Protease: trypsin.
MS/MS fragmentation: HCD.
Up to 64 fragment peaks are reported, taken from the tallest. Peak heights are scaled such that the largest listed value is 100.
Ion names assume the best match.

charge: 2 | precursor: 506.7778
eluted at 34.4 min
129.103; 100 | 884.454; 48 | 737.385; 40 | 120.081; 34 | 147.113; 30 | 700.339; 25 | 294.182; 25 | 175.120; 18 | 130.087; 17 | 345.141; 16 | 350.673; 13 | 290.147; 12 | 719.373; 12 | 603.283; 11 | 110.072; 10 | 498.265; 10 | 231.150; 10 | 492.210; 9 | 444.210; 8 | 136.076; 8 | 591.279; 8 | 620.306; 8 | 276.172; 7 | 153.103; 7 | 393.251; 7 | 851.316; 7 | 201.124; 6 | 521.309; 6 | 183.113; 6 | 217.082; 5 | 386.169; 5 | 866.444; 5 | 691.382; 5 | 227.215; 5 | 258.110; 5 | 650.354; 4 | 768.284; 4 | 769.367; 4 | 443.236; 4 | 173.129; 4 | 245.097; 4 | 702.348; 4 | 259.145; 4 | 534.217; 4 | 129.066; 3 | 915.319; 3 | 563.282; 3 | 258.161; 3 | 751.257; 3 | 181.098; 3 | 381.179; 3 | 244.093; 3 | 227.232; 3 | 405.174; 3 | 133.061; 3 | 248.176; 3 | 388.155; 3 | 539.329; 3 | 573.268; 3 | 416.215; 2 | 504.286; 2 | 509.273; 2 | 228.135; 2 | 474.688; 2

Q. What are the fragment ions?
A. y1 +K 147.113, y2 +F 294.182, y3 +V 393.251, y4 +Q 521.309, y5 +E 650.354, y6 +S 737.385, y7 +F 884.454, b2 +KF 276.172, b5 +SEQ 620.306, b6 +V 719.373, b7 +F 866.444, y1-H2O 129.103, y1-NH3 130.087, y4-NH3 504.286, b2-H2O 258.161, b2-NH3 259.145, b5-NH3 603.283, b6-NH3 702.348, a2 248.176, a6 691.382, prec-NH3(2+) 498.265, SE internal 217.082, QV internal 228.135, EQ internal 258.110, SEQ internal 345.141, SEQV internal 444.210, FSEQ internal 492.210, F immonium 120.081

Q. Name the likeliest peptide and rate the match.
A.
#1 KFSEQVFK (prob. 99%)

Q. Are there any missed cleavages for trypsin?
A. After K1; 1 in total.